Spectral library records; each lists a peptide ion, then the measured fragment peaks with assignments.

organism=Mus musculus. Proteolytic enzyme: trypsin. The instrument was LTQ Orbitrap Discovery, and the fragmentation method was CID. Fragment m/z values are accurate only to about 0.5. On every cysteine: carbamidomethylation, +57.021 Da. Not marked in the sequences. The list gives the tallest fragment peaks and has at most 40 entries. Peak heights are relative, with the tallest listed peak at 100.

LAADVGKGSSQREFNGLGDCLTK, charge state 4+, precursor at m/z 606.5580
  [185.2,2%]
  [438.4,1%]
  [521.3,2%]
  [540.2,3%]
  [562.8,3%] (y10++)
  [568.5,3%]
  [571.7,2%]
  [636.3,2%] (y5+)
  [652.4,6%]
  [679.5,2%]
  [685.3,9%] (y19+++)
  [689.4,2%]
  [693.2,13%] (y6+)
  [694.4,3%]
  [695.6,1%]
  [717.7,2%]
  [723.7,11%] (b14++ or y20+++)
  [732.3,1%]
  [735.6,2%]
  [741.0,3%]
  [741.6,13%]
  [746.6,4%]
  [747.4,100%] (y21+++)
  [748.9,1%]
  [749.8,2%]
  [752.1,2%]
  [759.5,3%]
  [760.4,1%]
  [764.8,2%]
  [765.5,4%]
  [770.3,1%]
  [771.0,22%] (y22+++)
  [773.1,1%]
  [800.7,6%]
  [809.4,14%] (b16++)
  [810.1,14%]
  [857.0,1%]
  [863.5,2%]
  [865.9,2%] (b17++)
  [885.1,2%]
Estimated confidence: 99%